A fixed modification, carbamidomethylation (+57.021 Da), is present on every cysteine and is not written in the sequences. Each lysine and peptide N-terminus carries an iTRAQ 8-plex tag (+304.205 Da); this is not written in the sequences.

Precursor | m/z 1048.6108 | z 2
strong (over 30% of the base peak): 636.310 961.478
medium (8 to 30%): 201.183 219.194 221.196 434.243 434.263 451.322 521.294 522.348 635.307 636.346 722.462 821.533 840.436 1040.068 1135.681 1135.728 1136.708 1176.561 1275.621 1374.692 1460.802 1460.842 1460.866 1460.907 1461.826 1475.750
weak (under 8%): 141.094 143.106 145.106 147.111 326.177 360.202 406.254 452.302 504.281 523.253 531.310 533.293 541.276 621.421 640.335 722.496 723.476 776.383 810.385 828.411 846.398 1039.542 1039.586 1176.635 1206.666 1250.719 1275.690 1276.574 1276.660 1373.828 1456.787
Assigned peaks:
451.322,y1 +K
522.348,y2 +A
621.421,y3 +V
722.462,y4 +T
821.533,y5 +V
1135.681,y8 +SQV
1250.719,y9 +D
1460.866,y11 +PL
434.263,b1 +E
521.294,b2 +S
636.310,b3 +D
961.478,b6 +PLD
1176.561,b8 +SQ
1275.621,b9 +V
1374.692,b10 +V
1475.750,b11 +T
406.254,a1
1039.586,precursor-H2O²⁺
1040.068,precursor-NH3²⁺
Shortlist: {"ESDPLDSQVVTVAK": "high, 99%"}
Calculated mass: 2095.1622 Da
Precursor mass error: +21.4 ppm
Share of listed intensity explained: 54%
Precursor neutral mass: 2095.207 Da

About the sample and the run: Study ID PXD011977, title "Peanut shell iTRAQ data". Species sampled: Arachis hypogaea. Experimental condition: run type: fraction series; material: shell; extract: high-pH reversed-phase peptide fraction; itraq channels: mixed treatment conditions. The digesting enzyme was trypsin. The data come from TripleTOF 5600.